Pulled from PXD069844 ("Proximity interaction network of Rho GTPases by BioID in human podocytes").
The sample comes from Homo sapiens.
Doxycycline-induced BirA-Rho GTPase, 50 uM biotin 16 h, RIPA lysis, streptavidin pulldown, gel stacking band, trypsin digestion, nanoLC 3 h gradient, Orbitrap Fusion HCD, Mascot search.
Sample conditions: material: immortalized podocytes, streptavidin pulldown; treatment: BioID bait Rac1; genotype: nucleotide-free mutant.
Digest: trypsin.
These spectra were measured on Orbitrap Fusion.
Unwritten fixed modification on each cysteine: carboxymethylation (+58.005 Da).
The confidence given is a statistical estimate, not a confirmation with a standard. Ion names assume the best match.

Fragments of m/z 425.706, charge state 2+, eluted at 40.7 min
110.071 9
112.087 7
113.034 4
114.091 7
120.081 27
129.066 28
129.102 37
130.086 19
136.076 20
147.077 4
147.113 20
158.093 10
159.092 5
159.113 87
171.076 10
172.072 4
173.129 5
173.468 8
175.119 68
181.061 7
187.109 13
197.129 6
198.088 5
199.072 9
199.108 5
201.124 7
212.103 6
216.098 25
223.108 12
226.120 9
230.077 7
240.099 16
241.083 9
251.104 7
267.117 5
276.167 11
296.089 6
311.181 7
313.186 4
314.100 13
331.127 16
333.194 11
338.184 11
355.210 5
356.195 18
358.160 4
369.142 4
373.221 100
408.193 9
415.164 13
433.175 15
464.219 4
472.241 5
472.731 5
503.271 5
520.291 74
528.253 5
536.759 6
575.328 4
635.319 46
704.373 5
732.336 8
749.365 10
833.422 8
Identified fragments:
175.12  y1 +R
276.17  y2 +T
373.22  y3 +P
520.29  y4 +F
635.32  y5 +D
749.37  y6 +N
216.10  b2 +TN
331.13  b3 +D
158.09  y1-NH3
355.21  y3-H2O
356.20  y3-NH3
503.27  y4-NH3
732.34  y6-NH3
198.09  b2-H2O
199.07  b2-NH3
314.10  b3-NH3
199.11  int. PT
230.08  int. ND
112.09  imm. R-NH3
120.08  imm. F
Peptide: TNDFPTR
P(correct): 0.99
Mods: none
Theoretical neutral mass: 849.3981 Da
Protein: Immunoglobulin-like domain-containing receptor 2 (ILDR2, Q71H61)
Protein positions: 628-634
Neutral mass: 849.397 Da